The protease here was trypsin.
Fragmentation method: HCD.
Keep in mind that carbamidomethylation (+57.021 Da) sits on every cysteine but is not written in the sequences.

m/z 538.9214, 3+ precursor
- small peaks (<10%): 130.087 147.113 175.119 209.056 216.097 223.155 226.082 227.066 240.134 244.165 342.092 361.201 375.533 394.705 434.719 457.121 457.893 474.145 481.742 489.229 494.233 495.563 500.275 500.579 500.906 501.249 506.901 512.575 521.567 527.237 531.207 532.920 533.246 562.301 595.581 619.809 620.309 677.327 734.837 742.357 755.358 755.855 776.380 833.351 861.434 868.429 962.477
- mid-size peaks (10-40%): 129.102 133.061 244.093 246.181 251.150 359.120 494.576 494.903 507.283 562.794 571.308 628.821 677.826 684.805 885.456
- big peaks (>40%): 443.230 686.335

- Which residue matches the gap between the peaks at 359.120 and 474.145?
  The gap amounts to 115.025; the matching residue is aspartate (D) at residue mass 115.027.

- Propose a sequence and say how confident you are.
  DQDDQKPGPSERSR - very high

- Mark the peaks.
  175.119  y1
216.097  a2
226.082  b2-H2O
227.066  b2-NH3
244.093  b2
342.092  b3-NH3
359.120  b3
394.705  y7++
434.719  y8-NH3++
443.230  y8++
457.121  b4-NH3
457.893  y12+++
474.145  b4
500.579  y13+++
507.283  y9++
532.920  parent-H2O+++
533.246  parent-NH3+++
562.301  y10-H2O++
562.794  y10-NH3++
571.308  y10++
620.309  y11-NH3++
628.821  y11++
677.327  y12-H2O++
677.826  y12-NH3++
686.335  y12++
868.429  y8-NH3
885.456  y8